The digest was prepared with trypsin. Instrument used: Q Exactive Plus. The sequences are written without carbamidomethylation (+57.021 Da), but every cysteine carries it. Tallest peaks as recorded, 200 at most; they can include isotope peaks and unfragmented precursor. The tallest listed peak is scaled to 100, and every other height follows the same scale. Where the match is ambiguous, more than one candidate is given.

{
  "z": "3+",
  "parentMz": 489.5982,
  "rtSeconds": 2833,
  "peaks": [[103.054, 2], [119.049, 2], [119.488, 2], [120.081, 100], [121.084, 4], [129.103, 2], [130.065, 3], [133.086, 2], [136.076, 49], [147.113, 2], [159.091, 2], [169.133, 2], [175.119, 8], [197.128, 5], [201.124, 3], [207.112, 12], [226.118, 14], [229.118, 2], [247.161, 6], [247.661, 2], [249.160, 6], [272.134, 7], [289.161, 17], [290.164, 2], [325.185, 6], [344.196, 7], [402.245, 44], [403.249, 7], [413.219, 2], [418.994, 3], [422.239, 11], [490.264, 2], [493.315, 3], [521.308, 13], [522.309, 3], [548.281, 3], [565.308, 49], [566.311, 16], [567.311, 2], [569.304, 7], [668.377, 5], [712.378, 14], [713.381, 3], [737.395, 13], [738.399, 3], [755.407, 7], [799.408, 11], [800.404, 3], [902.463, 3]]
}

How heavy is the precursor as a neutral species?
The expression (m/z − 1.00728) × 3 evaluates to 1465.773 Da.

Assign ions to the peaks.
* 175.119 = y1
* 289.161 = y2
* 402.245 = y3
* 565.308 = y4
* 712.378 = y5
* 799.408 = y6
* 197.128 = b2
* 325.185 = b3
* 422.239 = b4
* 521.308 = b5
* 668.377 = b6
* 755.407 = b7
* 272.134 = y2-17
* 548.281 = y4-17
* 737.395 = b7-18
* 169.133 = a2
* 493.315 = a5
* 226.118 = internal PQ
* 344.196 = internal PVF
* 569.304 = internal PQPVF
* 120.081 = Imm-F
* 136.076 = Imm-Y
* 121.084 = Imm-F+i
* 290.164 = y2+i
* 403.249 = y3+i
* 522.309 = b5+i
* 566.311 = y4+i
* 567.311 = y4+2i
* 713.381 = y5+i
* 738.399 = b7-18+i

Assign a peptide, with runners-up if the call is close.
VPQPVFSFYLNR (very high)

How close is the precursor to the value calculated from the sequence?
The m/z calculates to 489.5979, so the error is +0.7 ppm.

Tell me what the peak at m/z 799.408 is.
It is y6 at m/z 799.408: the last 6 residues (SFYLNR), charge 1+.

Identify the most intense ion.
The identity of the m/z 120.081 peak is Imm-F: the immonium ion of phenylalanine.